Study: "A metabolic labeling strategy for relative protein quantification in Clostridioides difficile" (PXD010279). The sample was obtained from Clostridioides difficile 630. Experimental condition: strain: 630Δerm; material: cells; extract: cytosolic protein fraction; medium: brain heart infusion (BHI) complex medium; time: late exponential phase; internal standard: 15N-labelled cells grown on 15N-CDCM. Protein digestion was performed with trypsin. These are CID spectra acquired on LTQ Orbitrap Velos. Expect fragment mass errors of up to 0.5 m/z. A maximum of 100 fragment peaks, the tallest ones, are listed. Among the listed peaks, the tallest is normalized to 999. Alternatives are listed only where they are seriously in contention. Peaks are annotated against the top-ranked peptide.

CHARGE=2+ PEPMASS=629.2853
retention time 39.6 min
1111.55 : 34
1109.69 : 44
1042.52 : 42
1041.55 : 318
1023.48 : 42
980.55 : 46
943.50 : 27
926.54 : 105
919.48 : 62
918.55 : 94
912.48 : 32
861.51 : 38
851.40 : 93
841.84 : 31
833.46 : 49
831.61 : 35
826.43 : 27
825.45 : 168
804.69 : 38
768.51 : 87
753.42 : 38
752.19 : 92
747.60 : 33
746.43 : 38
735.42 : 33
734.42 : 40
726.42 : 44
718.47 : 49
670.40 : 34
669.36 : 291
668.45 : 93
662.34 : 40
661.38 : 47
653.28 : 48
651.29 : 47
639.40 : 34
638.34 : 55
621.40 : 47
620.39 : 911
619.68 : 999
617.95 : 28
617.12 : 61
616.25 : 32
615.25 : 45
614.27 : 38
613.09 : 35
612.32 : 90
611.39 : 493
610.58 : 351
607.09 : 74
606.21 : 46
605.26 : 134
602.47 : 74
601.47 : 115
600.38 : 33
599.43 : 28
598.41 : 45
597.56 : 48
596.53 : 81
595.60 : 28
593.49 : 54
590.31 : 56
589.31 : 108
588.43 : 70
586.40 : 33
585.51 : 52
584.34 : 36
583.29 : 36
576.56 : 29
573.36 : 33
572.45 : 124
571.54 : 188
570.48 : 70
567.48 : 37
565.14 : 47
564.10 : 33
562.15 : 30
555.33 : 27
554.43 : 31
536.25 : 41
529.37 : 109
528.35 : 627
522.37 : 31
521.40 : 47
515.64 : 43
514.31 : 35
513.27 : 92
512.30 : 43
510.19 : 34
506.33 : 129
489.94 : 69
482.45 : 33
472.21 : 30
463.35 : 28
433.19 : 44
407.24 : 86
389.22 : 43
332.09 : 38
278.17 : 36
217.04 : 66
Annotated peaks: y2 at 278.17, y3 at 407.24, y4 at 506.33, y5 at 605.26, y6 at 768.51, y7 at 825.45, y8 at 926.54, y9 at 1041.55, b2 at 217.04, b3 at 332.09, b4 at 433.19, b6 at 653.28, b8 at 851.40, b9 at 980.55, b10 at 1111.55, y3-18 at 389.22, y9-18 at 1023.48, b5-18 at 472.21, b7-18 at 734.42, b8-18 at 833.46, precursor-18^2 at 620.39, y5 iso1 at 606.21, y7 iso1 at 826.43, y9 iso1 at 1042.52
Possible identities:
  SEDTGYVVEMK (99%)
Bonds covered: 9 of 10; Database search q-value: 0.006; Species: Clostridioides difficile; Observed mass: 1256.556 Da; Specificity: one end was not made by the enzyme; Residues whose order the peaks leave open: S1-E2